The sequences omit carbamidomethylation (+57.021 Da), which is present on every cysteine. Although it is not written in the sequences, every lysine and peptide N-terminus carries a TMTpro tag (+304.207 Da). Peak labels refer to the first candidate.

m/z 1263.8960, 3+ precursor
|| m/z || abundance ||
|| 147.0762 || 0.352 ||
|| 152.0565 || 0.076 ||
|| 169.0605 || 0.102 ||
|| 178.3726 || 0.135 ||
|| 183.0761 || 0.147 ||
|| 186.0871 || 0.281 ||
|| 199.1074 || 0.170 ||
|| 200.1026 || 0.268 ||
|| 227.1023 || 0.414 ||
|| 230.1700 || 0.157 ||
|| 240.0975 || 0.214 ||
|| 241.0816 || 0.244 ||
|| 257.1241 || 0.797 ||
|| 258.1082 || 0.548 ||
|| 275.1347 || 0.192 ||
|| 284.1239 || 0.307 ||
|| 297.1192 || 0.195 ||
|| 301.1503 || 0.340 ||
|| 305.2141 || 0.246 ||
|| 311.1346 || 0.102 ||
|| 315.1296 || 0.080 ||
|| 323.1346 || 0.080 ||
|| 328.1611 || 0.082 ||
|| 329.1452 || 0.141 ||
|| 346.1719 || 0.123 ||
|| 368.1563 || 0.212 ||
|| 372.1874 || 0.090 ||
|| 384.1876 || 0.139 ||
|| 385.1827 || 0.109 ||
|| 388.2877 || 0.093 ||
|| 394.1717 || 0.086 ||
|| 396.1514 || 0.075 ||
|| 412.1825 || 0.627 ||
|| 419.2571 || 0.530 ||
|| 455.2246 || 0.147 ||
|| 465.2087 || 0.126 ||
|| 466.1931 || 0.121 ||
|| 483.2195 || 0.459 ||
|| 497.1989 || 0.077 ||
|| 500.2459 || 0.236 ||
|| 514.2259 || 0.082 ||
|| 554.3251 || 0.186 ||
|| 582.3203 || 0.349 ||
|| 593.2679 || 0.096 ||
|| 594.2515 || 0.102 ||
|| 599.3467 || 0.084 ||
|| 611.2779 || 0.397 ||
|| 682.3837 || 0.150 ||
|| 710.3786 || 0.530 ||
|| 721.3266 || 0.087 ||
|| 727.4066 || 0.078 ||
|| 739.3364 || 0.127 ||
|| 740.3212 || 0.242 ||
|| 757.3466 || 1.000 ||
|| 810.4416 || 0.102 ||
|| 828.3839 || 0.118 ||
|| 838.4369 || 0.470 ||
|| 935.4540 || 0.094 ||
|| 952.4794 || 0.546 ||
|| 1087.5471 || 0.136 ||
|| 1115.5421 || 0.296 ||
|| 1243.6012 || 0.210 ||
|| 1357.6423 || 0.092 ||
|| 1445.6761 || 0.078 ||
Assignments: 147.08 (y1 +Q), 275.13 (y2 +Q), 346.17 (y3 +A), 757.35 (y7), 828.38 (y8 +A), 419.26 (b1 +N), 582.32 (b2 +Y), 710.38 (b3 +Q), 838.44 (b4 +Q), 952.48 (b5 +N), 1115.54 (b6 +Y), 1243.60 (b7 +Q), 1357.64 (b8 +N), 257.12 (y2-H2O), 258.11 (y2-NH3), 328.16 (y3-H2O), 329.15 (y3-NH3), 514.23 (y5-NH3), 739.34 (y7-H2O), 740.32 (y7-NH3), 935.45 (b5-NH3), 554.33 (a2), 682.38 (a3), 810.44 (a4), 1087.55 (a6), 186.09 (internal GQ), 199.11 (internal PE-CO), 200.10 (internal QA), 227.10 (internal PE), 284.12 (internal PEG), 297.12 (internal EGQ-H2O), 315.13 (internal EGQ), 385.18 (internal GQAQ), 412.18 (internal PEGQ), 483.22 (internal PEGQA), 611.28 (internal PEGQAQ), 305.21 (cleaved tag)
Proposed peptide: NYQQNYQNS(+79.97)ESGEKNEGSESAPEGQAQQ
Confidence: less likely, 25%
Runners-up: NYQQNYQNSESGEKNEGS(+79.97)ESAPEGQAQQ (less likely, 25%); NYQQNYQNSESGEKNEGSES(+79.97)APEGQAQQ (less likely, 20%); NYQQNYQNSES(+79.97)GEKNEGSESAPEGQAQQ (less likely, 20%)
The peaks do not settle the modification site.
Species: Mus musculus
Measured neutral mass: 3788.666 Da

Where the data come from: Derived from Mus musculus. Sample details: material: pancreas tissue; extract: phosphopeptide enrichment (Fe-NTA). The sample was digested using trypsin. For these measurements the instrument was Orbitrap Fusion Lumos and fragmentation was done by HCD.